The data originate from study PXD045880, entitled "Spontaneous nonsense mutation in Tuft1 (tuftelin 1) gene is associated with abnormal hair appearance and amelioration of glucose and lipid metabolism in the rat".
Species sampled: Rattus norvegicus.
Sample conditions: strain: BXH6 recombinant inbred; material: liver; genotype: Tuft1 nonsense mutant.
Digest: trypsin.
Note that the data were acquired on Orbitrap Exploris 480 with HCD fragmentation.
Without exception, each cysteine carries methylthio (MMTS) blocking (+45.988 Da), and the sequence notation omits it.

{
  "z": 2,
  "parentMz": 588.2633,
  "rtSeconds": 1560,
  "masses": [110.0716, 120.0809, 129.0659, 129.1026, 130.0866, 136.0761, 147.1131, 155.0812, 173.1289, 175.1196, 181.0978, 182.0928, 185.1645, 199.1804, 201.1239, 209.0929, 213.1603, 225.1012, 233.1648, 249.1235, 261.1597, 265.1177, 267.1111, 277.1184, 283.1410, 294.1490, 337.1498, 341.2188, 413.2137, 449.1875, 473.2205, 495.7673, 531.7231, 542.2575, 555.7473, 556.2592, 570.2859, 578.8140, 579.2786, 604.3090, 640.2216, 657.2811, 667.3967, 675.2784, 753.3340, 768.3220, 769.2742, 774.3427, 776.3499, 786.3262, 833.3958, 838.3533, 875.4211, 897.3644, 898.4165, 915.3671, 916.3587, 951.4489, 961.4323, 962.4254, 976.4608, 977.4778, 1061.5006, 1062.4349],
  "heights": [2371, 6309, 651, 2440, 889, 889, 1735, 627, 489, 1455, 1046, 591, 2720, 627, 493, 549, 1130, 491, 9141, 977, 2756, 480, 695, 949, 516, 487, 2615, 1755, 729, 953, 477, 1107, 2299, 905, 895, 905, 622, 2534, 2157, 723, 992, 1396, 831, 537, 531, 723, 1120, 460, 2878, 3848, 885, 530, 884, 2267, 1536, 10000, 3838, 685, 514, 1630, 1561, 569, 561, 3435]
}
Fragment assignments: {"147.1131": "y1", "413.2137": "y3", "542.2575": "y4", "657.2811": "y5", "786.3262": "y6", "915.3671": "y7", "1062.4349": "y8", "531.7231": "y8^2+", "261.1597": "b2", "129.1026": "y1-H2O", "130.0866": "y1-NH3", "768.3220": "y6-H2O", "897.3644": "y7-H2O", "449.1875": "y7-H2O^2+", "233.1648": "a2", "249.1235": "int(FE-CO)", "267.1111": "int(EH)", "277.1184": "int(FE)", "110.0716": "immonium H", "120.0809": "immonium F"}
Likeliest peptide: LFEEDEHEK
ID confidence: 0.99
Modifications: none; Molecular formula: C51H74N12O20; Precursor mass error: -1.9 ppm